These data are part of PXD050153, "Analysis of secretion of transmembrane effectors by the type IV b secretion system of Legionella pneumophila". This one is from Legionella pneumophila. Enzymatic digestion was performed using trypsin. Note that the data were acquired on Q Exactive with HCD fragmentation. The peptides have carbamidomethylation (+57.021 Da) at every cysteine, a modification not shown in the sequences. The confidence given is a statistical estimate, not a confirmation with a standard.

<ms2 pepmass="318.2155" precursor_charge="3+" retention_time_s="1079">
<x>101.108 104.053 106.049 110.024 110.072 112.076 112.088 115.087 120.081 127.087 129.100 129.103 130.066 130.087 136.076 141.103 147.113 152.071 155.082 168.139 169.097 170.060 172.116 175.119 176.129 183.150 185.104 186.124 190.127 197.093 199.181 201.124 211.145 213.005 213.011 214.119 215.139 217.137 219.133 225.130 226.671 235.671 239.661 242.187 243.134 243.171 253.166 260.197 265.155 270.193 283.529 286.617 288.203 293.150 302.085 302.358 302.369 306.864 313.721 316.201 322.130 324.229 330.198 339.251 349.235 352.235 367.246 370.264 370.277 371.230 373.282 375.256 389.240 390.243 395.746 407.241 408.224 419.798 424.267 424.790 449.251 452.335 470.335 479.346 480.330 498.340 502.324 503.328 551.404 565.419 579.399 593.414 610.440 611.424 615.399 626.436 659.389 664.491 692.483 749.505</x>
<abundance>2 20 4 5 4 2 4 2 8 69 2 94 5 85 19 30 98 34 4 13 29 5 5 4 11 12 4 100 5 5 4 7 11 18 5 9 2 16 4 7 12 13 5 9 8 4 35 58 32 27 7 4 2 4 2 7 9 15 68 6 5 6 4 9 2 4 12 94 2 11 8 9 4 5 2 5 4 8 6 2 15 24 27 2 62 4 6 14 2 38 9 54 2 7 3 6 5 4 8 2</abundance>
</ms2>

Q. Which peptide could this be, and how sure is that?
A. NVIRPILK
Est. probability: 99%

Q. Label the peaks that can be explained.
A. 147.11: y1; 260.20: y2; 373.28: y3; 470.34: y4; 235.67: y4++; 626.44: y5; 313.72: y5++; 370.26: y6++; 419.80: y7++; 214.12: b2; 129.10: y1-H2O; 130.09: y1-NH3; 242.19: y2-H2O; 243.17: y2-NH3; 197.09: b2-NH3; 186.12: a2; 324.23: int. PIL; 367.25: int. IRP; 480.33: int. IRPI; 101.11: immonium K; 112.09: immonium R-NH3

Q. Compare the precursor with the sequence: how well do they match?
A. That is an error of +1.8 ppm, since the calculated m/z is 318.2149.

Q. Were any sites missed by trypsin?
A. Zero.

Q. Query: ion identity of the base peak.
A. mz=186.124; ion=a2; description=the first 2 residues (NV), charge 1+, minus CO

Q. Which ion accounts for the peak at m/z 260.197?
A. Peak m/z 260.197 -> y2: the last 2 residues (LK), charge 1+.